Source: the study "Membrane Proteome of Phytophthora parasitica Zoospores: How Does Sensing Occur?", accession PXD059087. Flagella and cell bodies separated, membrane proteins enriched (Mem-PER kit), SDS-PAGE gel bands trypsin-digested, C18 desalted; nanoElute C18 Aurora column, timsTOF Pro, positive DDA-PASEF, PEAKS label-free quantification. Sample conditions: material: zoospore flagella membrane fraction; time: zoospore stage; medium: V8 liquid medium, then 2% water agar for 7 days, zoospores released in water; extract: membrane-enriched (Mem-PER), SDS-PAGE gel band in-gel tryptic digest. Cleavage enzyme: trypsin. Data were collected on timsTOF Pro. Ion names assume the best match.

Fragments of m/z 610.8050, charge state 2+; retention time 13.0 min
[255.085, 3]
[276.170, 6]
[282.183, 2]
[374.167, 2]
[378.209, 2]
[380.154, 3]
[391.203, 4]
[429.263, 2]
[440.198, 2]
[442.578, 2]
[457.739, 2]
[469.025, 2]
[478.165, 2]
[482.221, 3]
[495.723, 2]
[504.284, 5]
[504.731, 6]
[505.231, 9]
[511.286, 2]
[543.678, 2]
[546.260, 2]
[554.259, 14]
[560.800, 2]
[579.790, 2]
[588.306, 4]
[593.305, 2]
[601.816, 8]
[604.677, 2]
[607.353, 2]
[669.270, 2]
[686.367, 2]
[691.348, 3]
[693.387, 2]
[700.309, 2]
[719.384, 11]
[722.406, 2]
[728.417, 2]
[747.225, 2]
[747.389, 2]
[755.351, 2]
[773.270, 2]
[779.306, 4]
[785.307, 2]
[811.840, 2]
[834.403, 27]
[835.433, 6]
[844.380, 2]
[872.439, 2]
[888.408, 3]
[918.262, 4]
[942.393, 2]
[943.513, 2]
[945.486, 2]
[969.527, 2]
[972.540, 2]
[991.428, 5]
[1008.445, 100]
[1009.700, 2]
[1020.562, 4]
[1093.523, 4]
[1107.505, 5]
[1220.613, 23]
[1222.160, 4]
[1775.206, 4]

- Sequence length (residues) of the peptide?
  Residue count: 10.

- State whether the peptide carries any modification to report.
  Yes. On the peptide: propionamide on C3.

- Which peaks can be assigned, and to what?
  276.170 y2 | 391.203 y3 | 504.284 y4 | 719.384 y6 | 834.403 y7 | 1008.445 y8 | 504.731 y8++ | 1107.505 y9 | 554.259 y9++ | 374.167 y3-NH3 | 588.306 y5-NH3 | 991.428 y8-NH3 | 495.723 y8-H2O++ | 700.309 b6-NH3 | 1220.613 precursor

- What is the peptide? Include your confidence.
  IVC(pam)DNTLDTR (0.90)

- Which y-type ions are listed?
  y2, y3, y4, y6, y7, y8 and y9.